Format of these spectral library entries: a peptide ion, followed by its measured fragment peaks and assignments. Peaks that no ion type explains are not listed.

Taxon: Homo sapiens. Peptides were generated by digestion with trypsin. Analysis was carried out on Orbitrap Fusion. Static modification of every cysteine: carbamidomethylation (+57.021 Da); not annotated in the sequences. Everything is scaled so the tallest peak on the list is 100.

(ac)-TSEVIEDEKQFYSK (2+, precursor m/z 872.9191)
  120.081 | 5.7 Imm-F
  129.102 | 17.9 y1-H2O
  136.076 | 8.6 Imm-Y
  144.067 | 5.8 b1
  147.113 | 11.4 y1
  199.071 | 7.3 int SE-H2O
  213.087 | 21.6 b2-H2O
  216.135 | 9.9 y2-H2O
  217.082 | 21.9 int SE
  234.145 | 18.2 y2
  316.151 | 8.9 int SEV
  332.146 | 10.3 a3
  342.130 | 61.9 b3-H2O
  360.141 | 100.0 b3
  397.208 | 9.0 y3
  431.213 | 8.8 a4
  459.210 | 53.3 b4
  544.278 | 17.4 y4
  643.819 | 20.0 y10(2+)
  654.331 | 11.5 y5-H2O
  655.312 | 12.1 y5-NH3
  672.338 | 22.9 y5
  800.433 | 12.1 y6
  929.474 | 19.6 y7
  1044.503 | 39.2 y8
  1155.529 | 15.2 y9-H2O
  1173.544 | 76.8 y9
  1201.563 | 9.4 b10
  1286.628 | 89.9 y10
  1348.623 | 10.1 b11
  1385.694 | 14.1 y11
P(correct): 99%

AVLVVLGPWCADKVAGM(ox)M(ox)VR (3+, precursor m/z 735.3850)
  143.118 | 48.0 a2
  171.113 | 49.2 b2
  175.119 | 12.1 y1
  270.182 | 16.7 int VLG
  284.198 | 95.2 b3
  312.228 | 16.6 int VLV
  355.271 | 20.9 a4
  383.266 | 64.3 b4
  482.334 | 16.9 b5
  561.284 | 12.8 y5-CH4SO
  630.236 | 16.9 int PWCAD
  632.320 | 26.5 y6-CH4SO
  696.321 | 29.9 y6
  728.336 | 10.9 y12(2+)
  731.388 | 16.5 y7-CH4SO
  744.859 | 40.7 y13-CH4SO(2+)
  773.370 | 100.0 y14-CH4SO(2+)
  776.860 | 24.7 y13(2+)
  777.359 | 29.0 y13(2+) isotope
  795.386 | 14.5 y7
  805.370 | 68.1 y14(2+)
  829.913 | 34.9 y15-CH4SO(2+)
  830.414 | 44.5 y15-CH4SO(2+) isotope
  859.484 | 14.6 y8-CH4SO
  861.911 | 22.9 y15(2+)
  862.412 | 38.6 y15(2+) isotope
  879.447 | 37.2 y16-CH4SO(2+)
  911.446 | 16.4 y16(2+)
  923.484 | 16.3 y8
  928.976 | 14.8 y17-CH4SO(2+)
  929.484 | 20.0 y17-CH4SO(2+) isotope
  960.978 | 14.7 y17(2+)
  974.513 | 22.8 y9-CH4SO
  1038.509 | 11.6 y9
  1045.547 | 24.5 y10-CH4SO
  1109.546 | 16.7 y10
  1205.577 | 34.8 y11-CH4SO
  1269.575 | 17.0 y11
  1545.728 | 11.9 y14-CH4SO
P(correct): 99%

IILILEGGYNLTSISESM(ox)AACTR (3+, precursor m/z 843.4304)
  136.076 | 29.4 Imm-Y
  199.181 | 50.9 a2
  227.176 | 88.0 b2
  340.260 | 67.0 b3
  425.350 | 29.5 a4
  436.199 | 29.3 y3
  453.343 | 41.2 b4
  507.234 | 27.2 y4
  578.272 | 33.7 y5
  812.341 | 37.7 y7
  964.418 | 100.0 y9-CH4SO
  1028.417 | 90.7 y9
  1141.491 | 33.1 y10
  1164.529 | 47.2 y11-CH4SO
  1228.536 | 48.8 y11
  1265.575 | 45.7 y12-CH4SO
  1329.581 | 39.0 y12
P(correct): 99%